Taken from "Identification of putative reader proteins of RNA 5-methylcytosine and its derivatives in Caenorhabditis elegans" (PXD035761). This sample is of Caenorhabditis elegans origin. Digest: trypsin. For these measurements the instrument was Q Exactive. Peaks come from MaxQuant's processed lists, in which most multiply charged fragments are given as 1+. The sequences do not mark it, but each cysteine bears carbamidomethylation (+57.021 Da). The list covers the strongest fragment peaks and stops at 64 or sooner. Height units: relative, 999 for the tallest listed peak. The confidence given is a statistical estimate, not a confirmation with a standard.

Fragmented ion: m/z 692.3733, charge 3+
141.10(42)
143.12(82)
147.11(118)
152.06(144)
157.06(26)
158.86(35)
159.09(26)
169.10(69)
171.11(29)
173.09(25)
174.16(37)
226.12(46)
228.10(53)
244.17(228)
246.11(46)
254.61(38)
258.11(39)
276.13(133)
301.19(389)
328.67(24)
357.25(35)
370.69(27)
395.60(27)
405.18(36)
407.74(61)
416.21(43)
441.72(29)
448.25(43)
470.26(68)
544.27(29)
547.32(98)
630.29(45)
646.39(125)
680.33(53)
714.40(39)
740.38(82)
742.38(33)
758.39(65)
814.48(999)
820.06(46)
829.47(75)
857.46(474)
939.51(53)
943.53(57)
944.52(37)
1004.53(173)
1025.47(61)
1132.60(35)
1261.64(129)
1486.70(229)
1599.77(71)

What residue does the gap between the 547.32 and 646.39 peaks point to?
The step is 99.07; valine (V) has residue mass 99.07 and matches it.

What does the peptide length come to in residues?
Length: 18 residues.

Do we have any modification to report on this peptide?
No, nothing to report.

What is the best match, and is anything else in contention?
RMQQLTVFQEPAVVSSVR (prob. 99%)

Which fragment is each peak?
* 141.10 = int PA-CO
* 143.12 = int AV-CO
* 169.10 = int PA
* 171.11 = int AV
* 258.11 = int QE
* 276.13 = int FQ
* 370.69 = b6-H2O++
* 405.18 = int FQE
* 407.74 = y8++
* 416.21 = b3
* 448.25 = y4
* 544.27 = b4
* 547.32 = y5
* 646.39 = y6
* 740.38 = b6-H2O
* 758.39 = b6
* 814.48 = y8
* 829.47 = a7
* 857.46 = b7
* 943.53 = y9
* 1004.53 = b8
* 1132.60 = b9
* 1261.64 = b10

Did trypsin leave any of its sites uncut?
The count is 1, after R1.

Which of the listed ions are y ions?
y4, y5, y6, y8 and y9.

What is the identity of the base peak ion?
m/z 814.48 is due to y8, that is, the last 8 residues (PAVVSSVR), charge 1+.

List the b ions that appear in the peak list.
b3, b4, b6, b7, b8, b9 and b10.